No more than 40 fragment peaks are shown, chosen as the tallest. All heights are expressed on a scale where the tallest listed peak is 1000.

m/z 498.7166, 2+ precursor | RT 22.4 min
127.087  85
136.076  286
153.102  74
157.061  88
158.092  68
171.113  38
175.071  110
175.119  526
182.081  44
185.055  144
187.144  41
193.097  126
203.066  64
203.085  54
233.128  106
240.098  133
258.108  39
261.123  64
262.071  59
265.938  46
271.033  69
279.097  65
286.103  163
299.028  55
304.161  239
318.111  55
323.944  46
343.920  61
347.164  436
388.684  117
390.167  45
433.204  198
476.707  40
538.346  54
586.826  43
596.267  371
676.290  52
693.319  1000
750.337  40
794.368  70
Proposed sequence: DSTPYEER (prob. 99%)
Mods: none; Precursor error: -1.0 ppm; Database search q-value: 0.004; Source protein: Saccharopine dehydrogenase (PTSG_10379, F2UR51); Species: Salpingoeca rosetta; Residues the ladder does not order: D1-S2
Fragment ions: y1 175.119, y2 304.161, y3 433.204, y4 596.267, y5 693.319, y5²⁺ 347.164, y6 794.368, b2 203.066, y1-NH3 158.092, y5-NH3 676.290, y6-H2O²⁺ 388.684, b2-H2O 185.055, b3-H2O 286.103, a2 175.071, int. PY-CO 233.128, int. PY 261.123, int. PYE 390.167, Imm-Y 136.076

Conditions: Digest: trypsin.